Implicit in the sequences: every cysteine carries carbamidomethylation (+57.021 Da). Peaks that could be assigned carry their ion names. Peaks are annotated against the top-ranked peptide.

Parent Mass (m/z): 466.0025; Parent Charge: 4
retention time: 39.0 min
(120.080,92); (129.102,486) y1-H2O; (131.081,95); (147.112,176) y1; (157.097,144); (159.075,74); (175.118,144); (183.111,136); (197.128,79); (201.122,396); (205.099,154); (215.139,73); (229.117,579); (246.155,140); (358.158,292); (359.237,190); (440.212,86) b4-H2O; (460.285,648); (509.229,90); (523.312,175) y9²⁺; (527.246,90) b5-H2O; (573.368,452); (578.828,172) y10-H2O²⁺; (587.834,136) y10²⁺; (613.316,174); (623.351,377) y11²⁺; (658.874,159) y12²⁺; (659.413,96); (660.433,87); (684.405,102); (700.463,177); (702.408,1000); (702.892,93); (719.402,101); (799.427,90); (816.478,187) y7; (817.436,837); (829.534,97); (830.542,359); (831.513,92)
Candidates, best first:
* QSELSAAETKLEGELKK - very likely, 90%
Calculated mass: 1859.9840 Da; Precursor error: -1.7 ppm; Explained intensity: 22%; Bonds covered: 6 of 16; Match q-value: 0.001; From protein: Structural maintenance of chromosomes protein 4 (smc-4, Q20060); Measured neutral mass: 1859.981 Da

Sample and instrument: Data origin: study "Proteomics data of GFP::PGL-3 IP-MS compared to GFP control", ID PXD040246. Source species: Caenorhabditis elegans. Recorded for this sample: material: embryos; treatment: heat stress (26 °C); extract: GFP-Trap immunoprecipitation. Digestion protease: trypsin. MS instrument: Orbitrap Exploris 480 | fragmentation: HCD.